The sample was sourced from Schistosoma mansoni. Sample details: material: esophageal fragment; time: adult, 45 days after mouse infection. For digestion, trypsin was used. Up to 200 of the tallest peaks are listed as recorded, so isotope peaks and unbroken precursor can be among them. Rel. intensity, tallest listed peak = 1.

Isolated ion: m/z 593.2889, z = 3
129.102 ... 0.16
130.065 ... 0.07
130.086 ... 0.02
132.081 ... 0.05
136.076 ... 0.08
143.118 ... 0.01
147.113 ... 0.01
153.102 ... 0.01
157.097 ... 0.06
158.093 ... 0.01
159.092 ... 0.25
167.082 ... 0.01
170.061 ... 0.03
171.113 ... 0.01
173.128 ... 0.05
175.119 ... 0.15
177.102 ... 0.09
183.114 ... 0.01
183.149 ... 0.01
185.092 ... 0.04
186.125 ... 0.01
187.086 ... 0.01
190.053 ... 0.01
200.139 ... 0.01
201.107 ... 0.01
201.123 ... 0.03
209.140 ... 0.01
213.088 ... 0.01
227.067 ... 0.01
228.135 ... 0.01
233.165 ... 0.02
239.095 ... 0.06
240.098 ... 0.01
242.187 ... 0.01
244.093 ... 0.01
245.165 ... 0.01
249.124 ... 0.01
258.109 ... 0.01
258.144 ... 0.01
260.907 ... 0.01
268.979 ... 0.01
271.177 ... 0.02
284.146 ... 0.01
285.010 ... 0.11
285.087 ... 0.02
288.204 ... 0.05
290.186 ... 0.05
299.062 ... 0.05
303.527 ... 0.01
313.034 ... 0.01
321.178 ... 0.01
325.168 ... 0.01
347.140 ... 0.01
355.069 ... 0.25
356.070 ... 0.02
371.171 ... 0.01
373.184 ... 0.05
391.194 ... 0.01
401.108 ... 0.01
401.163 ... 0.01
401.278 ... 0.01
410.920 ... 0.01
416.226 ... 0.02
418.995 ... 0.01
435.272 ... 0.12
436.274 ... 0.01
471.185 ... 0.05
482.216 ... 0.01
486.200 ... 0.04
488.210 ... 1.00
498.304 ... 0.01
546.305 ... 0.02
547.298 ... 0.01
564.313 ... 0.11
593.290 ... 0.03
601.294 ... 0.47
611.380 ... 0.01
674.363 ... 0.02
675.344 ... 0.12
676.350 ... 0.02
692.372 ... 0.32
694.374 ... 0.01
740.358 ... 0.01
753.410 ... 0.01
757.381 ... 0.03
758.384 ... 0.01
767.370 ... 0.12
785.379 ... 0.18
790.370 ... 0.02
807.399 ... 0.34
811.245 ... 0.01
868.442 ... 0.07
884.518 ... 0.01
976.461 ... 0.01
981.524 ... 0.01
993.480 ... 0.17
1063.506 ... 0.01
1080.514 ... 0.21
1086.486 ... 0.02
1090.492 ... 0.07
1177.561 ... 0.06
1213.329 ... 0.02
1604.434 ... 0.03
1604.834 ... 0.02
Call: RTDDIPSWDQEFLR [0.99]
Modified residues: none
Molecular formula: C78H116N22O26
Monoisotopic mass: 1776.8431 Da
Precursor mass error: +1.0 ppm
Cleavages seen: 11 of 13
Observed mass: 1776.845 Da
Annotation:
175.119 y1 +R
288.204 y2 +L
435.272 y3 +F
564.313 y4 +E
692.372 y5 +Q
807.399 y6 +D
993.480 y7 +W
1080.514 y8 +S
1177.561 y9 +P
373.184 b3 +RTD
488.210 b4 +D
601.294 b5 +I
785.379 b7 +PS
1086.486 b9 +WD
158.093 y1-NH3
271.177 y2-NH3
546.305 y4-H2O
674.363 y5-H2O
675.344 y5-NH3
790.370 y6-NH3
976.461 y7-NH3
471.185 b4-NH3
767.370 b7-H2O
757.381 a7
593.290 precursor^3
157.097 int. PS-CO
167.082 int. PS-H2O
185.092 int. PS
240.098 int. QE-H2O
244.093 int. DQ
258.109 int. QE
371.171 int. PSW
486.200 int. PSWD
159.092 imm W
436.274 y3 isotope
676.350 y5-NH3 isotope
758.384 a7 isotope